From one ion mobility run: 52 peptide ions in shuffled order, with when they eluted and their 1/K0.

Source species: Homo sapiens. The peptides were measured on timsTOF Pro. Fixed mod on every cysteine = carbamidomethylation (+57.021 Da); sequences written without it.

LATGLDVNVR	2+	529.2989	45.6	0.870
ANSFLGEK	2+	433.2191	27.0	0.781
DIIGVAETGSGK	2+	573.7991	43.6	0.885
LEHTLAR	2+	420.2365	11.9	0.792
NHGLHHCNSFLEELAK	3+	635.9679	37.6	0.919
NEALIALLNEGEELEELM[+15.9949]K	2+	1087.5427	100.8	1.229
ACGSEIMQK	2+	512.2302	19.9	0.840
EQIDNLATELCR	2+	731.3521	56.6	0.987
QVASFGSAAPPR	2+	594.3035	34.7	0.905
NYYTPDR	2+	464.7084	22.7	0.800
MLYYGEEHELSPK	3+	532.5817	42.3	0.882
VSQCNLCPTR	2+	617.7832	25.0	0.893
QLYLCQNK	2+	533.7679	28.9	0.868
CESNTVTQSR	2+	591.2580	8.6	0.867
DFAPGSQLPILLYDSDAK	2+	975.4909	89.9	1.157
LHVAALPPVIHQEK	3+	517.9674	43.4	0.872
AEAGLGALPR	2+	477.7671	39.8	0.830
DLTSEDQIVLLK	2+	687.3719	70.2	0.988
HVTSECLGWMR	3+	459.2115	41.1	0.788
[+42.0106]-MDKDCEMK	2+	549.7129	24.1	0.877
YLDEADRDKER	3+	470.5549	16.0	0.770
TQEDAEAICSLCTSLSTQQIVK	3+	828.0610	72.6	1.050
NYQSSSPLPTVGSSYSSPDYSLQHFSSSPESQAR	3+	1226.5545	65.8	1.119
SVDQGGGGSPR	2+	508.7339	2.1	0.806
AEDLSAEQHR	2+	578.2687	13.4	0.882
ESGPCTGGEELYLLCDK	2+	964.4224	63.1	1.130
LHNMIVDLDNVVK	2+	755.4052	64.8	1.068
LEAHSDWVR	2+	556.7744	28.7	0.885
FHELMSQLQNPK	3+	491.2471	41.2	0.763
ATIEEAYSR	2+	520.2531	28.1	0.831
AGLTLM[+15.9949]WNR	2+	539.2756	53.7	0.868
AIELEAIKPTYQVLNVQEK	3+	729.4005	69.4	1.006
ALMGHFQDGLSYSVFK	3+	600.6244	69.1	0.821
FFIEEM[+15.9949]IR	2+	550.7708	57.6	0.893
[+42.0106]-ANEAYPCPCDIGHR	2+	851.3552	45.2	1.072
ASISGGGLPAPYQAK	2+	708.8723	45.2	0.977
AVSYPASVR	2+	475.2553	29.1	0.818
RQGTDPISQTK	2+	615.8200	13.8	0.888
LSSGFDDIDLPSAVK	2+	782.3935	69.7	1.051
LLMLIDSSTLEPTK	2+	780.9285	77.8	1.052
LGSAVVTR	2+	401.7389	22.6	0.765
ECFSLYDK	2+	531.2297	42.3	0.852
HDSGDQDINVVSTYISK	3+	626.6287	54.1	0.815
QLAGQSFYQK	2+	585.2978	34.0	0.928
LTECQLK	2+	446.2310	21.4	0.795
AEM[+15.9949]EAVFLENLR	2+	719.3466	74.7	0.977
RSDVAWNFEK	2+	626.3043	38.1	0.938
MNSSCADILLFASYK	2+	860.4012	77.7	1.072
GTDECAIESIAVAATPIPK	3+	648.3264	75.3	0.942
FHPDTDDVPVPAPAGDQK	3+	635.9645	46.2	0.817
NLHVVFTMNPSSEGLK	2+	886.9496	59.8	1.100
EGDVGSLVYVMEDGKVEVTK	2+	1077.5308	70.1	1.309